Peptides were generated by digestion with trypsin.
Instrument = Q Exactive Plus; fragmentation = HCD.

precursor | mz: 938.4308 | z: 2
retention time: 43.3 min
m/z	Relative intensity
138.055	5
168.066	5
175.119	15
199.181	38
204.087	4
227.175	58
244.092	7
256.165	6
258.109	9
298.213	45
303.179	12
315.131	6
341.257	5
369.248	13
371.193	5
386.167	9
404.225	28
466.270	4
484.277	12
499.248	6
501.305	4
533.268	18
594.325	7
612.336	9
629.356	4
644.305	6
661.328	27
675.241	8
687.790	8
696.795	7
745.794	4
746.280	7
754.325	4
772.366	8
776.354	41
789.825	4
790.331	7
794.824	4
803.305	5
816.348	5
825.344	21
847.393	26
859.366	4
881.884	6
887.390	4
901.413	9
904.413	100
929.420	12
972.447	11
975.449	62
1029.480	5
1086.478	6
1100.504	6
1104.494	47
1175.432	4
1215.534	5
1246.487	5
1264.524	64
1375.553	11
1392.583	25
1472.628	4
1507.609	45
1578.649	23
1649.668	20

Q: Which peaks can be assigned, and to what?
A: 175.119 = y1 | 303.179 = y2 | 404.225 = y3 | 533.268 = y4 | 661.328 = y5 | 776.354 = y6 | 847.393 = y7 | 904.413 = y8 | 975.449 = y9 | 1104.494 = y10 | 1264.524 = y11 | 1392.583 = y12 | 696.795 = y12 2+ | 1507.609 = y13 | 1578.649 = y14 | 789.825 = y14 2+ | 825.344 = y15 2+ | 881.884 = y16 2+ | 227.175 = b2 | 298.213 = b3 | 369.248 = b4 | 484.277 = b5 | 612.336 = b6 | 772.366 = b7 | 901.413 = b8 | 972.447 = b9 | 1100.504 = b11 | 1215.534 = b12 | 1472.628 = b14 | 644.305 = y5-NH3 | 887.390 = y8-NH3 | 1086.478 = y10-H2O | 1375.553 = y12-NH3 | 687.790 = y12-H2O 2+ | 745.794 = y13-NH3 2+ | 466.270 = b5-H2O | 594.325 = b6-H2O | 199.181 = a2 | 341.257 = a4 | 929.420 = precursor-H2O 2+ | 244.092 = internal DQ | 256.165 = internal LAA | 258.109 = internal QE | 315.131 = internal ADQ | 371.193 = internal LAAD | 386.167 = internal AADQ | 790.331 = y14 2+ isotope

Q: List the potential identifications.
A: LLAADQC[Carbamidomethyl]EAGADQETQR
P(correct): 0.99

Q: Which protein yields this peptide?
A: Mig-6 (WBGene00097611, A0A2A6CGP6, Pristionchus pacificus), residues 528 to 544.

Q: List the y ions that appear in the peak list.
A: y1, y2, y3, y4, y5, y6, y7, y8, y9, y10, y11, y12, y13, y14, y15 and y16.